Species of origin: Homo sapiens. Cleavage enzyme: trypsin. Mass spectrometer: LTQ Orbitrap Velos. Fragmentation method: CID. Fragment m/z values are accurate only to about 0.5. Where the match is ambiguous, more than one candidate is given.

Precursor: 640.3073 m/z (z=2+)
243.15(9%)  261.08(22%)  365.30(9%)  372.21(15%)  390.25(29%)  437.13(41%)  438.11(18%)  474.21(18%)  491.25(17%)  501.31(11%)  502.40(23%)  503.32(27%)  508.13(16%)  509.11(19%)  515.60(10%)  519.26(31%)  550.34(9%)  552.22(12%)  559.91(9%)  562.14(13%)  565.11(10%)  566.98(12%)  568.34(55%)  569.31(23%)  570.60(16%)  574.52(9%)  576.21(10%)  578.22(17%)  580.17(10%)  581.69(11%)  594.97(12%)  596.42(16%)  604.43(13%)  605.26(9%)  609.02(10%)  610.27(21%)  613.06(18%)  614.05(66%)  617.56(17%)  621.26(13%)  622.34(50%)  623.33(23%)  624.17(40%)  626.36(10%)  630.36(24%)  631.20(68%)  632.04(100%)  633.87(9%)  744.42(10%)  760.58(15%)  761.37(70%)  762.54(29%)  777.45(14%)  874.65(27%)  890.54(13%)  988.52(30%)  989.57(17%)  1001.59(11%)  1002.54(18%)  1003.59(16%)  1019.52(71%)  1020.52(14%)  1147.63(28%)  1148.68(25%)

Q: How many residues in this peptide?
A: Residues: 10.

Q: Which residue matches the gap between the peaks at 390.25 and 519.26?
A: The observed gap, 129.01, agrees with the residue mass of glutamate (E), 129.04.

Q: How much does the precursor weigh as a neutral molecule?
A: The value is 1278.600 Da, the product of (m/z − 1.00728) and 2.

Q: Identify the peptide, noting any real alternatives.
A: MEEEFRSPVR
ID confidence: almost certain

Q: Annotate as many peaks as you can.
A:
1019.52  y8
761.37  y6
631.20  parent-18(2+)
614.05  y5
519.26  b4
988.52  b8-18
390.25  b3
762.54  y6 isotope
261.08  b2
1002.54  y8-17
989.57  b8-18 isotope
491.25  a4
372.21  b3-18
1020.52  y8 isotope
890.54  y7
501.31  b4-18 or y8-18(2+)
744.42  y6-17
243.15  b2-18

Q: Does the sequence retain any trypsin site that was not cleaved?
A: The missed-cleavage count is 1, with no cut after R6.

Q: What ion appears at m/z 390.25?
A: The peak at m/z 390.25 is assigned to b3, which represents the first 3 residues (MEE), charge 1+.

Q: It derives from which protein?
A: E3 ubiquitin-protein ligase MYCBP2 (MYCBP2, O75592), residues 4209 to 4218.